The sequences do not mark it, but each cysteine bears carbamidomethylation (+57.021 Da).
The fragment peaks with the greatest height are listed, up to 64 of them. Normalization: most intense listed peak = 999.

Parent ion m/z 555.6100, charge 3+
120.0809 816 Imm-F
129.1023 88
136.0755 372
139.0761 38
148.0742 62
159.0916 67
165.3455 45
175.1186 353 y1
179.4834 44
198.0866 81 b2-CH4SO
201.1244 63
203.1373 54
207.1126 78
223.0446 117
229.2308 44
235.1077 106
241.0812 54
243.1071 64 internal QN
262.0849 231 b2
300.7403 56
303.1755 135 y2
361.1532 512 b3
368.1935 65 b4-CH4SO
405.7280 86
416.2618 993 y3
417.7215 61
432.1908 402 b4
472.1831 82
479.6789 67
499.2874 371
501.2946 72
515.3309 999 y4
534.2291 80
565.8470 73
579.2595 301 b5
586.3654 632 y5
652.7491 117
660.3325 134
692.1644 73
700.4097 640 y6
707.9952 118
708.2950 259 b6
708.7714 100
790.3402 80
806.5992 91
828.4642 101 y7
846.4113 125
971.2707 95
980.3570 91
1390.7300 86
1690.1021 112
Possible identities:
- M[+15.9949]NVAFEEQNAVLQR [90%]
Modifications: oxidation on M1 | Formula: C70H113N21O24S | Theoretical neutral mass: 1663.7988 Da | Cleavages seen: 12 of 13 | Protein match: SWI/SNF-related matrix-associated actin-dependent regulator of chromatin subfamily E member 1-related (HMG20B, Q9P0W2) | Protein positions: 209-222 | Protein's organism: Homo sapiens | Stretches of unproven order: M1-N2

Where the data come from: The sample was prepared from Homo sapiens. Proteolytic enzyme: trypsin. Dissociation method: HCD.